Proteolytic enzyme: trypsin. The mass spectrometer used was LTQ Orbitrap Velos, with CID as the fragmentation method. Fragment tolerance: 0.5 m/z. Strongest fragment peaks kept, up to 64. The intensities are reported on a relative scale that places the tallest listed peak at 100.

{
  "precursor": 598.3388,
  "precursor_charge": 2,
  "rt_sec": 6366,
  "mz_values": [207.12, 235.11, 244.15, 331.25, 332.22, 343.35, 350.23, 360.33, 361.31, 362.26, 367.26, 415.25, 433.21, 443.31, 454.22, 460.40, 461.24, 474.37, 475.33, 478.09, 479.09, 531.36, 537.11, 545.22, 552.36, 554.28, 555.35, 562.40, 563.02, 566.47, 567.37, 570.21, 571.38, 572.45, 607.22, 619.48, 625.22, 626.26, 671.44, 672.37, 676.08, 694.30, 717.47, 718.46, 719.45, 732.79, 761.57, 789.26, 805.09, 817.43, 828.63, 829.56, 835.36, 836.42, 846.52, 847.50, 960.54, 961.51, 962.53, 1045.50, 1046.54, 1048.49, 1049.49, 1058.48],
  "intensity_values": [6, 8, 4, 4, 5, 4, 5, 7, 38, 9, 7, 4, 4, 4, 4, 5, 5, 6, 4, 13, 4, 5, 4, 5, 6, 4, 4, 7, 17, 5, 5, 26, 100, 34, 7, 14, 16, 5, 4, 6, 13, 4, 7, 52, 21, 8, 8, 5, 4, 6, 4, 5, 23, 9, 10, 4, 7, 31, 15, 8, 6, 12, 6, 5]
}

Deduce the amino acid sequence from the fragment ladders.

The 2+ precursor at m/z 598.3388 corresponds to a neutral mass of 1194.663 Da.

With water plus a proton (19.018) as the starting point, the y ladder from the C-terminus reads:
y? 361.31: +342.29 = maybe R + W; order not shown
y? 474.37: +113.06 = L/I
y? 571.38: +97.01 = P
y? 718.46: +147.08 = F
y? 846.52: +128.06 = K/Q
y? 961.51: +114.99 = D
y? 1048.49: +86.98 = S
From the final y ion to the full peptide (MH+): 147.18 = F

b series (read from the N-terminus; start 1.007, a proton):
b2 235.11: +234.10 = maybe A + Y, or F + S, or H + P, or M(+15.99) + S; order not shown
b3 350.23: +115.12 = D
b4 478.09: +127.86 = K/Q
b5 625.22: +147.13 = F
b7 835.36: +210.14 = maybe L/I + P; order not shown
b9 1045.50: +210.14 = maybe L/I + P; order not shown
MH+ less water exceeds the last b ion by 132.16, corresponding to an open gap

These steps get as far as FSD(K/Q)FPL[210.14][132.16], leaving the gaps open. Mass does not tell L from I, so L stands for either.

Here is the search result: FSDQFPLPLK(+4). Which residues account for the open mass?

PL weighs 210.137, for the gap of 210.14.
K(+4) weighs 132.120, for the gap of 132.16.
Peptide mass: 1194.659 Da (calculated).

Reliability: confident, 99%
Ion assignments: 361.31 y3, 474.37 y4, 571.38 y5, 718.46 y6, 846.52 y7, 961.51 y8, 1048.49 y9, 235.11 b2, 350.23 b3, 478.09 b4, 625.22 b5, 835.36 b7, 1045.50 b9, 829.56 y7-NH3, 332.22 b3-H2O, 461.24 b4-NH3, 607.22 b5-H2O, 817.43 b7-H2O, 207.12 a2, 694.30 a6, 362.26 y3 iso1, 479.09 b4 iso1, 572.45 y5 iso1, 626.26 b5 iso1, 719.45 y6 iso1, 836.42 b7 iso1, 847.50 y7 iso1, 962.53 y8 iso1, 1046.54 b9 iso1, 1049.49 y9 iso1